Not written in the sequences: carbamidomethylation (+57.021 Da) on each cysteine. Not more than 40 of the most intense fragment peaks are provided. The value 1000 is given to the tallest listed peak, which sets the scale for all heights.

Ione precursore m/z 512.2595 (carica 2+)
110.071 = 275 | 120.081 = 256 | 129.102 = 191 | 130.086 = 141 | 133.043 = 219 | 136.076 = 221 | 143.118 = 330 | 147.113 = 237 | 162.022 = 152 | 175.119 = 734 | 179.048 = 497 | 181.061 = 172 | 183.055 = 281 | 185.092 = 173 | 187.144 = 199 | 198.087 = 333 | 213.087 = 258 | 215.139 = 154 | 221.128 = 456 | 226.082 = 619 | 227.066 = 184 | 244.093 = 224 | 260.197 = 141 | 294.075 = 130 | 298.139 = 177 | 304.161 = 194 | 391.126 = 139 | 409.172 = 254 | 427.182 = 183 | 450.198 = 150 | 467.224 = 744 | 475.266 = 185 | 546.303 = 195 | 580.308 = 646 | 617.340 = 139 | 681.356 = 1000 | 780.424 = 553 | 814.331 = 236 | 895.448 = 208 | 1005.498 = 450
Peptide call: QDVTLYER
Conf.: confident
Lower-ranked matches: n/a
Molecular formula: C44H70N12O16
Explained intensity: 50%
Bonds covered: 7 of 7
Precursor neutral mass: 1022.504 Da
Annotated peaks:
- Imm-Y, 136.08
- y1, 175.12
- internal TL-CO, 187.14
- internal TL, 215.14
- b2-H2O, 226.08
- b2-NH3, 227.07
- b2, 244.09
- y2, 304.16
- b4-NH3, 427.18
- y3-NH3, 450.20
- y3, 467.22
- y4, 580.31
- y5, 681.36
- y6, 780.42
- y7, 895.45

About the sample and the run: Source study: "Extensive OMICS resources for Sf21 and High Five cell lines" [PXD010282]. Species listed for the study: Spodoptera frugiperda and Trichoplusia ni. Sample details: strain: Sf21; material: cells; extract: tryptic peptides, high pH reversed-phase prefractionated; method: MaxQuant Andromeda peak list, HCD FTMS. Digested with trypsin. The peak lists were processed by MaxQuant, which moves fragments of known charge to their 1+ m/z.